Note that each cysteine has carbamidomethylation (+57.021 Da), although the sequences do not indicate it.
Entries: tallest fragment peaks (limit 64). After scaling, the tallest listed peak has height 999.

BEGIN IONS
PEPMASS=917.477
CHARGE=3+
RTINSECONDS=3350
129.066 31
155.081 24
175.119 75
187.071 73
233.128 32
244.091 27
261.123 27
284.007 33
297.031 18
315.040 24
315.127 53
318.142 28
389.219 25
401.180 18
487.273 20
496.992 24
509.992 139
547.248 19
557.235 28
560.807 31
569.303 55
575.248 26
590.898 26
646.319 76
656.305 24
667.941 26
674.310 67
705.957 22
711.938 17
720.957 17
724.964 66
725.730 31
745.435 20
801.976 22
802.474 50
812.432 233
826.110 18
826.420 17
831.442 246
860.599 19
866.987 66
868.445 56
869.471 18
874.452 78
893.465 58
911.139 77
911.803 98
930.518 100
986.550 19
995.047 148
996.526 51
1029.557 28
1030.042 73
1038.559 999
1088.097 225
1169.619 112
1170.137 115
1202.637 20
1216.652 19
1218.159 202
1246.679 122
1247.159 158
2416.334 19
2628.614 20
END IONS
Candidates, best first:
  AGEGPYVSEQELQKLFTGIEELRR isolated at M+1	90%
PTMs: none
Cleavages seen: 14 of 23
Source protein: Testis-specific serine kinase substrate (TSKS, Q9UJT2)
Location: 309-332
Order not fixed by the main ion series: Q10-E11, Q13-L15, T17-R23
Identified fragments: b2 129.07; internal GP 155.08; y1 175.12; internal GE 187.07; internal PY-CO 233.13; internal GEG 244.09; internal PY 261.12; b4 315.13; internal GPY 318.14; y8++ 487.27; a6 547.25; b6-H2O 557.24; y9++ 560.81; b6 575.25; a7 646.32; b7-H2O 656.31; b7 674.31; y12++ 745.44; y13++ 801.98; y13++ M+1 802.47; y21+++ 831.44; y22+++ 874.45; y23+++ 893.47; precursor-H2O+++ 911.14; y15++ 930.52; y16++ 995.05; y17-H2O++ 1029.56; y17-NH3++ 1030.04; y17++ 1038.56; y18++ 1088.10; y19++ 1169.62; y10-NH3 1216.65; y20++ 1218.16; y21++ 1246.68

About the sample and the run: Taxon: Homo sapiens. The protease used was trypsin. Fragmentation used: HCD.